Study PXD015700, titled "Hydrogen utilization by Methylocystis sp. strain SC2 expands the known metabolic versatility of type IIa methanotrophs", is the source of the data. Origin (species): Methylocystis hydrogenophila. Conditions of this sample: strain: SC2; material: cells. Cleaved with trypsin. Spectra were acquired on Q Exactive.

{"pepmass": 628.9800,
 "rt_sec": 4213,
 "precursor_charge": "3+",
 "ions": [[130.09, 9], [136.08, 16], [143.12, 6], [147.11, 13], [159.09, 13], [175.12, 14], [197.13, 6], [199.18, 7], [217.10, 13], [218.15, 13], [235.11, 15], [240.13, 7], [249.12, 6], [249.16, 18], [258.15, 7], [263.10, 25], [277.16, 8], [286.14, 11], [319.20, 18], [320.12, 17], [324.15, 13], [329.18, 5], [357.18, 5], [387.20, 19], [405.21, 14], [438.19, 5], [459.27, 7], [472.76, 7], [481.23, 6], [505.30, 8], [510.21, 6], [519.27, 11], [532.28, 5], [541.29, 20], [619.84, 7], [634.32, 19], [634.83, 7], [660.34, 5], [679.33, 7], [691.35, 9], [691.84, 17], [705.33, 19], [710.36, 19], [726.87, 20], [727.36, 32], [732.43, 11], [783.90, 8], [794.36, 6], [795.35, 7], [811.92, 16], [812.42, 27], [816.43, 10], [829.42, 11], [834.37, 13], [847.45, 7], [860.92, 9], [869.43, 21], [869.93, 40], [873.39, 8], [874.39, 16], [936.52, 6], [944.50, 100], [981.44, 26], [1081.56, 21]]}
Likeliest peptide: FDGLANWHPDVQSVTAK, 99%
Modified residues: none
Elemental formula: C85H125N23O26
Calculated mass: 1883.9166 Da
Share of listed intensity explained: 56%
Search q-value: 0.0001
Source protein: SRPBCC family protein (F7D13_08065, A0ABX6EGT5)
Residues: 46-62
Measured neutral mass: 1883.918 Da
Assignments: 147.11 (y1); 218.15 (y2); 319.20 (y3); 505.30 (y5); 732.43 (y7); 847.45 (y8); 944.50 (y9); 472.76 (y9++); 1081.56 (y10); 541.29 (y10++); 691.35 (y12++); 726.87 (y13++); 811.92 (y15++); 869.43 (y16++); 263.10 (b2); 320.12 (b3); 130.09 (y1-NH3); 532.28 (y10-H2O++); 235.11 (a2); 286.14 (int(DGL)); 324.15 (int(WH)); 357.18 (int(DGLA)); 438.19 (int(NWH)); 159.09 (imm(W)); 727.36 (y13++ iso1); 812.42 (y15++ iso1); 869.93 (y16++ iso1)